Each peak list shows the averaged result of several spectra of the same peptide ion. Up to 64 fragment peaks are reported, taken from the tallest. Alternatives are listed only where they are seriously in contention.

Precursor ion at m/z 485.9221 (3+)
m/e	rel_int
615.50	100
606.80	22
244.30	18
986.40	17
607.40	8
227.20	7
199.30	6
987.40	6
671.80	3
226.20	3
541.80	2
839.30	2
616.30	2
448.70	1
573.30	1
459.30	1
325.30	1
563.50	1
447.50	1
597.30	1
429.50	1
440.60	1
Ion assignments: y(2) 244.30, y(10)^2+ 615.50, y(11)^2+ 671.80, y(2)-18 226.20, a(2) 199.30, b(10)^2+ or y(10)-17^2+ 606.80
Hits:
#1 LIFDKFEGFDPK (firm)
PTMs: none
Calculated mass: 1454.7446 Da
Intensity explained: 73%
Backbone bonds with an ion: 3 of 11
From protein: Probable 6-phosphogluconolactonase (SPCC16C4.10, O74455)
Residues the ladder does not order: F3-D10, P11-K12

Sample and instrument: The specimen is from Schizosaccharomyces pombe. Spectra were acquired by CID fragmentation. Fragment masses are of low resolution, good to about 0.5 m/z.